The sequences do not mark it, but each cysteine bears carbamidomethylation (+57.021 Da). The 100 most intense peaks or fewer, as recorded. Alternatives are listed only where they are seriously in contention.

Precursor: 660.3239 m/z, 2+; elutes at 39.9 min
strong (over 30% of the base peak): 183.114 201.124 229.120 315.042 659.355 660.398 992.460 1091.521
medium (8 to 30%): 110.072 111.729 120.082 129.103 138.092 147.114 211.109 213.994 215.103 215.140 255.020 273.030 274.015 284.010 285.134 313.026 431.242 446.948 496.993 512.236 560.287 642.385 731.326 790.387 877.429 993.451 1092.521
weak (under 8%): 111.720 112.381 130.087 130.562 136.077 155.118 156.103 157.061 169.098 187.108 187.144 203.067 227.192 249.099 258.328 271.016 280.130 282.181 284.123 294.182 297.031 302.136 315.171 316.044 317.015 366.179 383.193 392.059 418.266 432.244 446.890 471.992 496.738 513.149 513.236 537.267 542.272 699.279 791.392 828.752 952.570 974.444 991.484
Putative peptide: EVVDSMVQ(deam)HFK (high, 99%)
Mods: deamidation on Q8 | Molecular formula: C58H90N14O19S | Calculated monoisotopic mass: 1318.6227 Da | Observed mass: 1318.633 Da | Residues the ladder does not order: E1-V2, M6-V7
Annotated peaks:
110.07 → Imm-H
120.08 → Imm-F
129.10 → y1-18
130.09 → y1-17
147.11 → y1
187.11 → VD-28 internal
201.12 → a2
203.07 → DS internal
211.11 → b2-18
215.10 → VD internal
229.12 → b2
285.13 → HF internal
294.18 → y2
302.14 → VDS internal
366.18 → VQ(deam)H internal
431.24 → y3
432.24 → y3+i
496.74 → y8(2+)
512.24 → b5-18
513.24 → b5-18+i
537.27 → y9-18(2+)
542.27 → y4-18
560.29 → y4
790.39 → y6
791.39 → y6+i
877.43 → y7
974.44 → y8-18
992.46 → y8
1091.52 → y9
1092.52 → y9+i

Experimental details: In terms of species, the sample is from Homo sapiens. Proteolysis: trypsin. The spectra were recorded with HCD fragmentation.